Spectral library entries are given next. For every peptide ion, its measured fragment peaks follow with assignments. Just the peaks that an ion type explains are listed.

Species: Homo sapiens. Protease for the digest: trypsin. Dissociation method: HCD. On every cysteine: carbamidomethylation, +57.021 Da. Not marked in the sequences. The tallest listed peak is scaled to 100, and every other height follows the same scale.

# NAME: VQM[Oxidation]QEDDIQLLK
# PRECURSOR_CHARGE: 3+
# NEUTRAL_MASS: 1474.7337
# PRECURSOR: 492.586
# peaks
129.1027 42 y1-H2O, 130.0864 76 y1-NH3, 147.1134 69 y1, 199.1805 34 int. LL-CO, 201.1238 24 int. DI-CO, 211.1088 8 b2-NH3, 227.1754 25 int. LL, 228.1345 54 b2
229.1180 6 int. DI, 231.0617 9 int. DD, 242.1492 9 int. IQ, 260.1976 50 y2, 276.1019 27 int. QM[Oxidation], 355.2351 13 int. IQL, 357.1780 15 int. DIQ, 373.2817 43 y3
375.1698 26 b3, 470.2627 7 int. DIQL, 483.3329 38 y4-H2O, 484.3110 57 y4-NH3, 501.3416 100 y4, 503.2283 27 b4, 614.4260 52 y5, 632.2712 23 b5
729.4548 51 y6, 844.4790 34 y7, 862.3228 45 b7
Confidence: 0.99

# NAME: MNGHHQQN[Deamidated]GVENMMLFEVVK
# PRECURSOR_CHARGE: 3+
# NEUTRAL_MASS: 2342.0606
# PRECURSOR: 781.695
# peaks
173.1293 8 y3²⁺, 201.1234 31 int. VE-CO, 229.1178 9 int. VE, 233.1650 11 int. LF-CO, 244.0925 10 int. QN[Deamidated], 246.0902 11 b2, 246.1805 38 y2, 261.1589 11 int. LF
272.1245 9 int. N[Deamidated]GV, 277.1177 10 int. FE, 390.1997 16 int. LFE, 408.6667 11 b7-NH3²⁺, 417.1764 16 b7²⁺, 466.1779 9 b8-NH3²⁺, 474.2914 16 y4, 474.6878 52 b8²⁺
494.6849 16 b9-NH3²⁺, 503.2019 73 b9²⁺, 544.2277 29 b10-NH3²⁺, 549.2341 12 a5, 552.7346 35 b10²⁺, 577.2285 17 b5, 608.7450 12 b11-NH3²⁺, 617.2552 57 b11²⁺
621.3630 71 y5, 665.7742 30 b12-NH3²⁺, 674.2744 89 b12²⁺, 705.2925 42 b6, 731.2847 15 b13-NH3²⁺, 734.4482 78 y6, 739.7957 41 b13²⁺, 805.3166 16 b14²⁺
833.3392 39 b7, 853.3427 10 b15-NH3²⁺, 865.4910 100 y7, 948.3815 14 b8, 996.5229 53 y8, 1005.3953 16 b9, 1104.4620 33 b10, 1110.5719 71 y9
1239.5948 56 y10, 1347.5424 11 b12, 1395.6864 13 y12
Confidence: 0.98

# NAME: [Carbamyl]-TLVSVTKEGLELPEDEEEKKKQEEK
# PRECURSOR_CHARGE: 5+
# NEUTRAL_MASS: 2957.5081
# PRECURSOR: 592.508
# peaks
101.0709 6 immonium Q, 102.0548 13 immonium E, 129.1017 15 y1-H2O, 145.0600 12 b1, 230.1488 5 a2, 240.1330 39 b2-H2O, 258.1440 11 b2, 276.1536 5 y2
357.2122 8 b3, 549.2659 52 y13³⁺, 586.9591 6 y14³⁺, 652.8333 6 y10²⁺, 661.3542 4 y5, 710.3474 9 y11²⁺, 772.3961 6 y19³⁺, 774.8669 11 y12²⁺
806.0729 12 y20³⁺, 806.4014 21 y20³⁺ iso1, 823.3952 100 y13²⁺, 839.0942 7 y21³⁺, 868.1035 28 y22³⁺, 879.9387 9 y14²⁺, 1029.5027 5 y17²⁺, 1094.0356 6 y18²⁺
Confidence: 0.99